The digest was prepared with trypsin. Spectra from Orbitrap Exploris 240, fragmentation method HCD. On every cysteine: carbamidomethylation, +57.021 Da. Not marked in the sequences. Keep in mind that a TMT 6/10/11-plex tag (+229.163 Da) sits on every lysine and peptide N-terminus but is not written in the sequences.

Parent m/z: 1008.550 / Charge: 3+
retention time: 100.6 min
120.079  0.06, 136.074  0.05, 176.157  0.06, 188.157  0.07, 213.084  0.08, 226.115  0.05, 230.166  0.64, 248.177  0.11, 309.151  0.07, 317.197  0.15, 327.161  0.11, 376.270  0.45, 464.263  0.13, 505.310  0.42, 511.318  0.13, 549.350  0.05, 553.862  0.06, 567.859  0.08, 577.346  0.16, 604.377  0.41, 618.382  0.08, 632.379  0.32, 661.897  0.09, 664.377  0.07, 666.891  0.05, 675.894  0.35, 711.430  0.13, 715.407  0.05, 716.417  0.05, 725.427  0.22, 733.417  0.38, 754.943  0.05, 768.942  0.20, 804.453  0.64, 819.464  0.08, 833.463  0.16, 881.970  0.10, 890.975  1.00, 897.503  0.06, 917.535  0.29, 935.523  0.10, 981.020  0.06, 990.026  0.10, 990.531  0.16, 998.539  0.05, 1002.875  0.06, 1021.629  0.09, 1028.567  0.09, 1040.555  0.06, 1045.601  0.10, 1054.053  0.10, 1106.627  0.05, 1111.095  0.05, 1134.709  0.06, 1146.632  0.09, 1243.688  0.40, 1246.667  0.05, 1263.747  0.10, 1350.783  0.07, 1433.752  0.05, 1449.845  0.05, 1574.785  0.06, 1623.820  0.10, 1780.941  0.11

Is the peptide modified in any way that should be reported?
Modifications to report: none.

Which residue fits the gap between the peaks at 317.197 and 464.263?
Observed difference: 147.066. Matching residue: phenylalanine (F). Residue mass: 147.068.

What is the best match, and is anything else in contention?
{"SFLSKLESVSEDPTQLAEVEK": "firm"}

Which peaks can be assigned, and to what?
mz,ion
890.975,b_12++
230.166,tag ion
804.453,y_5
376.270,y_1
505.310,y_2
604.377,y_3
1243.688,y_9
733.417,y_4
675.894,b_8++
632.379,b_7++
917.535,y_6
725.427,b_9++
768.942,b_10++
833.463,b_11++
577.346,b_3
990.531,b_14++ 13C
317.197,b_1
511.318,b_5++
464.263,b_2
1780.941,b_12
327.161,int PTQ
1263.747,b_7
1054.053,b_15++
881.970,b_12-H2O++
1045.601,y_7
990.026,b_14++
1028.567,y_7-NH3
1146.632,y_8
1021.629,b_5
567.859,b_6++
213.084,int DP
1350.783,b_8
309.151,int PTQ-H2O
664.377,b_4
1002.875,p-NH3+++
120.079,Imm-F
981.020,b_14-H2O++
1134.709,b_6
1574.785,y_12
666.891,b_8-H2O++
549.350,a_3
716.417,b_9-H2O++
715.407,y_4-H2O
1449.845,b_9

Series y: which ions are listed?
y1, y2, y3, y4, y5, y6, y7, y8, y9 and y12.